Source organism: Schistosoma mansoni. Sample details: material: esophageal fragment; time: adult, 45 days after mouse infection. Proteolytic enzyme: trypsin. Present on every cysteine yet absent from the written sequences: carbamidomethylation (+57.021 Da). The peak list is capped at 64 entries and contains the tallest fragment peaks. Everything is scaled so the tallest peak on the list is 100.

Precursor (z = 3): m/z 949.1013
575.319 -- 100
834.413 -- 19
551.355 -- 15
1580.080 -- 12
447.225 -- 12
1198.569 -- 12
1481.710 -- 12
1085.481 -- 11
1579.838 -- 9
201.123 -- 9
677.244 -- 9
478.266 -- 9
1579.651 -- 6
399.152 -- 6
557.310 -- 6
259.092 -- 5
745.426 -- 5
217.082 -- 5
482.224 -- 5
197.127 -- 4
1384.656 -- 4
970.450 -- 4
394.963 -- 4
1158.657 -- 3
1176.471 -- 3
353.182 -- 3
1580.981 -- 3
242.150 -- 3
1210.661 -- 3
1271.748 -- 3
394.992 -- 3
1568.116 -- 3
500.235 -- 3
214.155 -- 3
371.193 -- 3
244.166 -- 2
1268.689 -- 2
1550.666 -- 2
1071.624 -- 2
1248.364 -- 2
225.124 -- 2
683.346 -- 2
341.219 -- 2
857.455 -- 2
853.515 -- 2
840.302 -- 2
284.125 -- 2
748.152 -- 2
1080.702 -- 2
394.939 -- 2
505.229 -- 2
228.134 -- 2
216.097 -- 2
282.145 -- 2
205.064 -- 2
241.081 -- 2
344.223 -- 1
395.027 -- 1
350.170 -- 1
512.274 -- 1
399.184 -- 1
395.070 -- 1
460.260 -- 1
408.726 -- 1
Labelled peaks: 478.266 y4, 575.319 y5 +P, 745.426 y7 +GI, 242.150 b2 +QL, 371.193 b3 +E, 500.235 b4 +E, 1176.471 b10, 460.260 y4-H2O, 557.310 y5-H2O, 225.124 b2-NH3, 353.182 b3-H2O, 482.224 b4-H2O, 214.155 a2, 282.145 int. PPS, 284.125 int. EPG, 399.152 int. PGED, 677.244 int. PGEDYD
Best hit: QLEEPGEDYDYMTNSTVQGIPPSFK, fairly high
Formula: C125H185N29O45S | Theoretical neutral mass: 2844.2800 Da | Error: +0.7 ppm | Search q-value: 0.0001